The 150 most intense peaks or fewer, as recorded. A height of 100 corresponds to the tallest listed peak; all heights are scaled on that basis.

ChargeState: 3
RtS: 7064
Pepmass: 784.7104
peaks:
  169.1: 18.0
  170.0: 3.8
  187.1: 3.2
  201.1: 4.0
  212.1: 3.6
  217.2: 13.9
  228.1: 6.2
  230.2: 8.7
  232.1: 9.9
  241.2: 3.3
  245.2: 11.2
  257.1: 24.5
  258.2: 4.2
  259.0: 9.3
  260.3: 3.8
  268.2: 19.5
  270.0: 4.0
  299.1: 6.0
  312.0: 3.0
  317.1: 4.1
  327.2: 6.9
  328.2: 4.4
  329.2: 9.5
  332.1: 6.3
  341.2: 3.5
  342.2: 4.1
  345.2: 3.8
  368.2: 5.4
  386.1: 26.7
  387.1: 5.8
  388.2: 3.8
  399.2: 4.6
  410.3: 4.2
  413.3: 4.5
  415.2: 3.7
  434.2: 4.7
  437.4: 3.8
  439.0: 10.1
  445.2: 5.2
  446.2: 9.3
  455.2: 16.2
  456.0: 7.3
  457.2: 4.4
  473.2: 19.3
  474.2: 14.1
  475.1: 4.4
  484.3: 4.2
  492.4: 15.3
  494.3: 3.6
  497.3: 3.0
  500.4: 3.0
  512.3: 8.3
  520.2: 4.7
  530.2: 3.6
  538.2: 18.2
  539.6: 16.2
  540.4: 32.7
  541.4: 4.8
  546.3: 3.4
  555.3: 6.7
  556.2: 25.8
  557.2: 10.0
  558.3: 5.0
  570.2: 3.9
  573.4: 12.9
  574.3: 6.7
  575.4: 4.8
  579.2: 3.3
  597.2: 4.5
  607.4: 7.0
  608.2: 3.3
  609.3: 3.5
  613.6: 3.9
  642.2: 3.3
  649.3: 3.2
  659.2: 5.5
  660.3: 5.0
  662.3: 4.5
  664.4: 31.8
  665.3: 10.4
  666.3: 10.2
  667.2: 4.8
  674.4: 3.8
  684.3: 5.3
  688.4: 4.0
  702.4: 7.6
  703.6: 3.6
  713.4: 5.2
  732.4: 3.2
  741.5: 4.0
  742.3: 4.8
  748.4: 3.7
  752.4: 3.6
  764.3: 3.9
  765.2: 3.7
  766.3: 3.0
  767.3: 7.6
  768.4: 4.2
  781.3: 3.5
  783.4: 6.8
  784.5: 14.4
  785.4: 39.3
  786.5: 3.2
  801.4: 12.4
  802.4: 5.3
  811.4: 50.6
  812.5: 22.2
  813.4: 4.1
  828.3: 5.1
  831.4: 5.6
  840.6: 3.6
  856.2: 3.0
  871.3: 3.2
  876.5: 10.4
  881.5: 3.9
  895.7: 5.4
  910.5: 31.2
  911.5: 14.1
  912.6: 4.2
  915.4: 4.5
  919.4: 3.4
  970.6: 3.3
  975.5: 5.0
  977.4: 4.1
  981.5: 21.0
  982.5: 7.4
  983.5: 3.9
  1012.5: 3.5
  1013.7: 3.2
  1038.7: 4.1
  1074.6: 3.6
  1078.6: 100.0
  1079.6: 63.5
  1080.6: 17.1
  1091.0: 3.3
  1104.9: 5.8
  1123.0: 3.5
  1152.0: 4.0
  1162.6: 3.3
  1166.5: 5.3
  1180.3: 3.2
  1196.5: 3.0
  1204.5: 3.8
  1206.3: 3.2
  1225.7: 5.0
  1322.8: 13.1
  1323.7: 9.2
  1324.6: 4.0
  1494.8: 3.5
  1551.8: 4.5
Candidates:
- (fo)-VEESTQVGGDPFPAVFGDFLGR (90%)
Formula: C106H154N26O35
Calculated monoisotopic mass: 2351.1070 Da
Backbone bonds with an ion: 18 of 21
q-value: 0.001
Source protein: Filamin-C (FLNC, Q14315)
Position in protein: 2207-2228
Organism: Homo sapiens
Matched peaks:
y2 232.1
y3 345.2
y4 492.4
y5 607.4
y6 664.4
y7 811.4
y8 910.5
y9 981.5
y10 1078.6
y11 1225.7
y12 1322.8
y14 1494.8
y15 1551.8
b2 257.1
b3 386.1
b4 473.2
b6 702.4
b7 801.4
b9 915.4
y3-H2O 327.2
b3-H2O 368.2
b4-H2O 455.2
b5-H2O 556.2
b6-H2O 684.3
b3 iso1 387.1
b5-H2O iso1 557.2
y5 iso1 608.2
y6 iso1 665.3
b7 iso1 802.4
y7 iso1 812.5
y8 iso1 911.5
y9 iso1 982.5
y10 iso1 1079.6
y12 iso1 1323.7

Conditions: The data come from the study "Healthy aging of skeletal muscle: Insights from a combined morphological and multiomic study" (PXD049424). The sample material stems from Homo sapiens. Cleavage enzyme: trypsin. MS2 spectra: HCD, acquired on Orbitrap Fusion Lumos. Fragment tolerance: 0.5 m/z.